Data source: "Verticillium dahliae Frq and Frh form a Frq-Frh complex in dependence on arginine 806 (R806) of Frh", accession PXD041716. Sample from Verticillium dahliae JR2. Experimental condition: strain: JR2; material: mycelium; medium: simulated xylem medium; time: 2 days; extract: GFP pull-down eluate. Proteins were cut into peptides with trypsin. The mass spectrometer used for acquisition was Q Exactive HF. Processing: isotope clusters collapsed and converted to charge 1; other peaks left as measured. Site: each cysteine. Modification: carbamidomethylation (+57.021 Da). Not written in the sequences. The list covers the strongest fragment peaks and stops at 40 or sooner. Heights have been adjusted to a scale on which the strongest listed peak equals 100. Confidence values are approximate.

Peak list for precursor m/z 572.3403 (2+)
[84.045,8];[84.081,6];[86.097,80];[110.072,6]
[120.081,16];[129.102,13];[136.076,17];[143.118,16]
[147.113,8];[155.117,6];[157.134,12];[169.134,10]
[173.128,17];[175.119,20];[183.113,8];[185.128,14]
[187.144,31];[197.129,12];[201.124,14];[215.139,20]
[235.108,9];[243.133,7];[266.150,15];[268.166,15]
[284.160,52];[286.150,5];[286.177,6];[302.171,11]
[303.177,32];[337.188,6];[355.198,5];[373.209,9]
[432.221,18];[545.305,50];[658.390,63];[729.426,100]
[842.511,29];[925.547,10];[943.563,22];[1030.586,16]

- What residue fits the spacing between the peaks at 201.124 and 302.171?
  The spacing of 101.047 matches threonine (T), whose residue mass is 101.048.

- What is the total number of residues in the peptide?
  The peptide has 10 residues.

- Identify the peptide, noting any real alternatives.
  LSTLAILEQR
Estimated confidence: firm, 99%

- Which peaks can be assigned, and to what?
  84.045: imm E-H2O | 86.097: imm L/I | 157.134: int LA-CO | 173.128: a2 | 175.119: y1 | 183.113: b2-H2O | 185.128: int LA | 187.144: int TL-CO | 197.129: int TL-H2O | 201.124: b2 | 215.139: int TL | 243.133: int LE | 268.166: int TLA-H2O | 284.160: b3-H2O | 286.150: y2-NH3 | 286.177: int TLA | 302.171: b3 | 303.177: y2 | 373.209: int STLA | 432.221: y3 | 545.305: y4 | 658.390: y5 | 729.426: y6 | 842.511: y7 | 925.547: y8-H2O | 943.563: y8 | 1030.586: y9

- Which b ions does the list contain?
  b2 and b3.

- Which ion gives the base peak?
  m/z 729.426 is assigned as y6, that is, the last 6 residues (AILEQR), charge 1+.

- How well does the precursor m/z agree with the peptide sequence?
  Calc. m/z 572.3402, error +0.1 ppm.